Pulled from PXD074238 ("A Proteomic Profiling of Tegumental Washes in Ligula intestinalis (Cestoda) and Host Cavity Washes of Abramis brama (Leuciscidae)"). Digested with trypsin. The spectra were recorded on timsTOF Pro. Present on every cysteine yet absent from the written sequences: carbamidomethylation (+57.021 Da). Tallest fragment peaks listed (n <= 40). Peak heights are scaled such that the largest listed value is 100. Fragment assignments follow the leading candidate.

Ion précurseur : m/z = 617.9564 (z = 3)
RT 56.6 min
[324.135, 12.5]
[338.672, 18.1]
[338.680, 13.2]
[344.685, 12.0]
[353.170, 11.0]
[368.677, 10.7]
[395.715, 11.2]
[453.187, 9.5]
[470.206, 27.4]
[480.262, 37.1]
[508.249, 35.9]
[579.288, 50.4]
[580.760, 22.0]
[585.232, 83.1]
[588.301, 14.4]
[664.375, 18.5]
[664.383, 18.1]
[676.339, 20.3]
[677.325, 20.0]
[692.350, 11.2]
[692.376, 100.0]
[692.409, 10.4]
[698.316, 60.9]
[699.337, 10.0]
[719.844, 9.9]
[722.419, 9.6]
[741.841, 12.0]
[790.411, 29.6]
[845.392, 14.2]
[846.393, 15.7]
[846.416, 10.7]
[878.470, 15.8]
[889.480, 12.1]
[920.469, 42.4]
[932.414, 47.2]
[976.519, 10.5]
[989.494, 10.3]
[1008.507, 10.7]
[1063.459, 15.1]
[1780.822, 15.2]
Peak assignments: 470.206 -> y3 +CYK; 585.232 -> y4 +D; 698.316 -> y5 +L; 845.392 -> y6 +F; 932.414 -> y7 +S; 1063.459 -> y8 +M; 580.760 -> y9^2 +P; 1780.822 -> y15; 508.249 -> b5; 579.288 -> b6 +A; 692.376 -> b7 +L; 920.469 -> b9 +PM; 453.187 -> y3-NH3; 989.494 -> b10-H2O; 664.375 -> a7
Proposed peptides: {"AIADHALPMSFLDCYK": "99%"}
Modified residues: only the fixed ones | Chemical formula: C83H126N20O24S2 | Calculated monoisotopic mass: 1850.8695 Da | Intensity explained: 60% | Cleavages seen: 10 of 15 | Measured neutral mass: 1850.847 Da | Stretches of unproven order: I2-H5, C14-K16